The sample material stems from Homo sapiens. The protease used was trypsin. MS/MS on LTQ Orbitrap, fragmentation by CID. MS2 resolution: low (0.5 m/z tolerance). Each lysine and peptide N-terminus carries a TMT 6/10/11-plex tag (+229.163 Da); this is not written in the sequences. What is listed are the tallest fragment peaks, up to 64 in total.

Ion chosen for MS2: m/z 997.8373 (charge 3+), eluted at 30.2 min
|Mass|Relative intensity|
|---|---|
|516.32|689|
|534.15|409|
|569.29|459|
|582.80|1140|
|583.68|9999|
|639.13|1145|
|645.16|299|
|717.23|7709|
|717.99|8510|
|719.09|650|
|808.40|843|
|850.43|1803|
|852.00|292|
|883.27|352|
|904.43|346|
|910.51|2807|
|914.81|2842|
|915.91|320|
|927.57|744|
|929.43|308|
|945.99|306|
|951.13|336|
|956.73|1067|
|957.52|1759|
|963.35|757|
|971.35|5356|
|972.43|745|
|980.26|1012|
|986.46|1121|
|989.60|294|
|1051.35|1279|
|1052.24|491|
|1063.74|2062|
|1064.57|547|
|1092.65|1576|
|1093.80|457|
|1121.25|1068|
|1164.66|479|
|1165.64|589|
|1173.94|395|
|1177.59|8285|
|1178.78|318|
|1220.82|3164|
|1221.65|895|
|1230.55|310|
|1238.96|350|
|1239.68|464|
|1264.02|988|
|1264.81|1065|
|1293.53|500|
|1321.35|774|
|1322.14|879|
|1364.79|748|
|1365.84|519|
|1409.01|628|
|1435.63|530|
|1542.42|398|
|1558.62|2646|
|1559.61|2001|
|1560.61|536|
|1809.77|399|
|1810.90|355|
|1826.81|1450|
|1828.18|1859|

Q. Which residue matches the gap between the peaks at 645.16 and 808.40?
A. Difference 163.24, in line with tyrosine (Y) (residue mass 163.06).

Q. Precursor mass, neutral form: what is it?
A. 2990.490 Da = 3 × (m/z − 1.00728).

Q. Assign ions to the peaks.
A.
516.32: b3
534.15: y6-H2O
583.68: b6²⁺
639.13: y7
645.16: b4
717.23: b9²⁺
808.40: b5
850.43: b12²⁺
914.81: b13²⁺
971.35: b14²⁺
1051.35: y11
1052.24: y11+i
1063.74: b16²⁺
1092.65: y20²⁺
1165.64: b6
1173.94: y21²⁺
1177.59: b18²⁺
1220.82: b19²⁺
1264.02: b20²⁺
1293.53: y13
1321.35: b21²⁺
1322.14: y24-H2O²⁺
1364.79: b22²⁺
1558.62: y16
1559.61: y16+i
1826.81: y19

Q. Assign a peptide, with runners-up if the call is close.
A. TGQEYKPGNPPAEIGQNISSNSSAS
How sure: 0.99

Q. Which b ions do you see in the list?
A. b3, b4, b5, b6, b9, b12, b13, b14, b16, b18, b19, b20, b21 and b22.

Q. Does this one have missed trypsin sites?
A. No missed cleavages.